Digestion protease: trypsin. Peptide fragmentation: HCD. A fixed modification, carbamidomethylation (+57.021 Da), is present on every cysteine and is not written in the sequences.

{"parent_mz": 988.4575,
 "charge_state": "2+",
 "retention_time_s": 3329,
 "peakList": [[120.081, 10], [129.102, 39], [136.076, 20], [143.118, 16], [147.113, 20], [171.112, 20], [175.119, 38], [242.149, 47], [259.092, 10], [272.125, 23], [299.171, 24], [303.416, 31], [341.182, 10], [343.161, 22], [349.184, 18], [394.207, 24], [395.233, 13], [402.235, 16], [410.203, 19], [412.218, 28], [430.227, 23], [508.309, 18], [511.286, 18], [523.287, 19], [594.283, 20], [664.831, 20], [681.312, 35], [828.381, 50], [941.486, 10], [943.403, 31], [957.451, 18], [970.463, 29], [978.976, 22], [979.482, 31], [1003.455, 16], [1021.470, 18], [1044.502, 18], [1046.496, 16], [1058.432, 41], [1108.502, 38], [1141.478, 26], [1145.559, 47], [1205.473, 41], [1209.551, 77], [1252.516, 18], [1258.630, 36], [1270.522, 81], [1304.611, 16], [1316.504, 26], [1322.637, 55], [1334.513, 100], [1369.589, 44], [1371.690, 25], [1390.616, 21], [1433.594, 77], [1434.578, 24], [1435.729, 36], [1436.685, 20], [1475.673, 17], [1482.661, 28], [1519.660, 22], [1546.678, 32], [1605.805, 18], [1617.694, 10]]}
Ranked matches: {"GLSTALVEM[Oxidation]DDFSSGTSSR": "fairly confident, 90%"}
Molecular formula: C80H130N22O34S; Precursor mass error: +8.3 ppm; Cleavages seen: 13 of 18; Observed mass: 1974.900 Da; Order taken from the database: G1-L2, S3-T4, S14-T16
Ions assigned: 175.12 y1; 349.18 y3; 594.28 y6; 681.31 y7; 828.38 y8; 943.40 y9; 1058.43 y10; 1205.47 y11; 1334.51 y12; 1433.59 y13; 1546.68 y14; 1617.69 y15; 171.11 b2; 430.23 b5; 1141.48 y11-CH4SO; 1270.52 y12-CH4SO; 1316.50 y12-H2O; 1369.59 y13-CH4SO; 1482.66 y14-CH4SO; 341.18 b4-H2O; 412.22 b5-H2O; 143.12 a2; 402.24 a5; 120.08 immonium F